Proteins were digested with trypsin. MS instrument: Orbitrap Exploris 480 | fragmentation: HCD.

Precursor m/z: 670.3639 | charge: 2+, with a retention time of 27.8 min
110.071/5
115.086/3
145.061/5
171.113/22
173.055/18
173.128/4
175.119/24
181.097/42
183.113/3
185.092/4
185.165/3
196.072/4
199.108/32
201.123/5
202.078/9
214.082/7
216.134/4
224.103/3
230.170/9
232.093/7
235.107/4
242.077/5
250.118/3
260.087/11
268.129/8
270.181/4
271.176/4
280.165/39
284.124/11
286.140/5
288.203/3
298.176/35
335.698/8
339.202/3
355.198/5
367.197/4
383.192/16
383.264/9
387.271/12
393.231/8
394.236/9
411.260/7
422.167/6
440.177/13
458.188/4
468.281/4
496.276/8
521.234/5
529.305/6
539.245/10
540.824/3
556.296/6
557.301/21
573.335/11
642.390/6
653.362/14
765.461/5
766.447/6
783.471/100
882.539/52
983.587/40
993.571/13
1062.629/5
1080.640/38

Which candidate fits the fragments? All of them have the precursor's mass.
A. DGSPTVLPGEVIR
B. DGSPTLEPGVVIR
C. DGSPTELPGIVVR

Candidate A. b and y ions matched in the spectrum: 13 for A, 10 for B and 8 for C.

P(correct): 99%
Marked peaks:
- a2, 145.061
- int. PT-28, 171.113
- b2, 173.055
- int. TV-28, 173.128
- y1, 175.119
- int. PT-18, 181.097
- int. TV-18, 183.113
- int. SP, 185.092
- int. PT, 199.108
- int. TV, 201.123
- a3, 232.093
- b3-18, 242.077
- b3, 260.087
- int. SPT-18, 268.129
- y2-17, 271.176
- int. PTV-18, 280.165
- int. PGE, 284.124
- int. SPT, 286.140
- y2, 288.203
- int. PTV, 298.176
- y6(2+), 335.698
- int. PGEV, 383.192
- y3, 387.271
- int. PTVL, 411.260
- b5-18, 440.177
- b5, 458.188
- int. PGEVI, 496.276
- b6-18, 539.245
- y10(2+), 540.824
- y5, 573.335
- y6-17, 653.362
- y7-18, 765.461
- y7-17, 766.447
- y7, 783.471
- y8, 882.539
- y9, 983.587
- y10-18, 1062.629
- y10, 1080.640